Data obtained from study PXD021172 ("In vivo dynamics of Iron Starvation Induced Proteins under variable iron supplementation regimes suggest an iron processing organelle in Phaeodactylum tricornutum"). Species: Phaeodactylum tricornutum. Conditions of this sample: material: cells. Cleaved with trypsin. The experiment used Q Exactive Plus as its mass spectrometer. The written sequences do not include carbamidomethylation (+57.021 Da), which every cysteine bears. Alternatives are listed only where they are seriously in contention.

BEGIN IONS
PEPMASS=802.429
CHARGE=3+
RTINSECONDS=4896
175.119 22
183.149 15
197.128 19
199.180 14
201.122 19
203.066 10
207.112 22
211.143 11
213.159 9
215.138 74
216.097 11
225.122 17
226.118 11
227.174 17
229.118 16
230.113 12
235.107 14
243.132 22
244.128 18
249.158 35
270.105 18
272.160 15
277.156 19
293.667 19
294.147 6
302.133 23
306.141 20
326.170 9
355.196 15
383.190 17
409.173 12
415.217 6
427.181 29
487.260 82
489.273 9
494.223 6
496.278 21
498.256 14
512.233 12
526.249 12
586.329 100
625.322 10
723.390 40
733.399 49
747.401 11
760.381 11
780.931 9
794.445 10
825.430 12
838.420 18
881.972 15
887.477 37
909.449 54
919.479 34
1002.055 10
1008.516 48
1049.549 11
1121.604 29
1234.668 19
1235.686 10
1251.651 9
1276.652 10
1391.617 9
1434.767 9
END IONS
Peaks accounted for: 175.119 = y1 +R, 487.260 = y4 +PQS, 586.329 = y5 +V, 293.667 = y5^2, 723.390 = y6 +H, 838.420 = y7 +D, 909.449 = y8 +A, 1008.516 = y9 +V, 1121.604 = y10 +L, 1434.767 = y13 +AEL, 825.430 = y15^2 +NT, 881.972 = y16^2 +L, 243.132 = b2 +EL, 225.122 = b2-18, 427.181 = b4-18, 526.249 = b5-18, 625.322 = b6-18, 215.138 = a2, 197.128 = internal-VP, 199.180 = internal-LL-28, 201.122 = internal-LS, 203.066 = internal-SD, 213.159 = internal-VL, 216.097 = internal-NT, 226.118 = internal-PQ, 227.174 = internal-LL, 302.133 = internal-SDV, 415.217 = internal-LSDV
Assignment: ELSDVVLNTAELLVADHVPQSR (confidence 99%)
Chemical formula: C104H173N29O36 | Calculated monoisotopic mass: 2404.2598 Da | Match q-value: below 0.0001 | Protein's organism: Phaeodactylum tricornutum | Observed mass: 2404.265 Da | Residues the ladder does not order: E1-L2, S3-V6, N8-T9, A10-L12, P19-S21